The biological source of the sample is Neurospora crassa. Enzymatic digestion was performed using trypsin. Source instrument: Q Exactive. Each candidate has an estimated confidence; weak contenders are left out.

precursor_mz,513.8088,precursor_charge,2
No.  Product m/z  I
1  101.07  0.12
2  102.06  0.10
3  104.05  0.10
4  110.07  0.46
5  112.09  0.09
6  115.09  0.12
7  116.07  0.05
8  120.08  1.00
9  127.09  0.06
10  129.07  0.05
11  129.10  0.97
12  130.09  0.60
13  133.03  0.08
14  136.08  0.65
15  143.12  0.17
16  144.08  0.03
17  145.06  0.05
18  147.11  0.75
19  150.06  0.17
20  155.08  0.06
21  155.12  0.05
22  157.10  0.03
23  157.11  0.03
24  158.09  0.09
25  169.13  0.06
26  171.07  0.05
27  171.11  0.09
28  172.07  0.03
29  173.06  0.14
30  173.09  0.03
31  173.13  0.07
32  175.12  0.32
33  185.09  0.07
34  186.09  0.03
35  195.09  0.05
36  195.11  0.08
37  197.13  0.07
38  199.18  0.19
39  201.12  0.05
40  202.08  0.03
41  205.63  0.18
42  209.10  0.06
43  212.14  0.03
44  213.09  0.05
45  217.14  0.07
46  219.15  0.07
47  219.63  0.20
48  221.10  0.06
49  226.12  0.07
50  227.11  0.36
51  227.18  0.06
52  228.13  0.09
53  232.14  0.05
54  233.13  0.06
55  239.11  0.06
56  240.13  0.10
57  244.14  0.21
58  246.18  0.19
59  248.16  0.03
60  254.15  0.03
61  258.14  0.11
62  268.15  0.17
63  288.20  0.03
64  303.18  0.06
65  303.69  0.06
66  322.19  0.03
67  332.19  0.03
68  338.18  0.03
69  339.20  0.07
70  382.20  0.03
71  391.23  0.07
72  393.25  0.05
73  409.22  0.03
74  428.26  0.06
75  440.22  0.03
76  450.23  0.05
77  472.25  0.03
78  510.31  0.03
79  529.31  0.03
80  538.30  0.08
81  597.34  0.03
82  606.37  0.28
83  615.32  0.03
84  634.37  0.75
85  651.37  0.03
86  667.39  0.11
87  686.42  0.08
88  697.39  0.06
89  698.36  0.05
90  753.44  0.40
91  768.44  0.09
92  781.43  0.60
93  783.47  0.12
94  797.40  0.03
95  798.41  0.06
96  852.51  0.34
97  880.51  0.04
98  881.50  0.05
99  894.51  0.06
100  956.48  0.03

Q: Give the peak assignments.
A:
112.09 → imm R-NH3
120.08 → imm F
129.10 → y1-H2O
130.09 → y1-NH3
147.11 → y1
219.63 → b4²⁺
227.11 → b2-NH3
244.14 → b2
246.18 → y2
268.15 → b5²⁺
393.25 → y3
538.30 → int PPPVF
606.37 → a6
634.37 → b6
686.42 → y6
753.44 → a7
781.43 → b7
783.47 → y7
852.51 → a8
880.51 → b8

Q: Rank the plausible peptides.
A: SRPPPVFVK
Estimated probability: 99%

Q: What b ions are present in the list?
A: b2, b4, b5, b6, b7 and b8.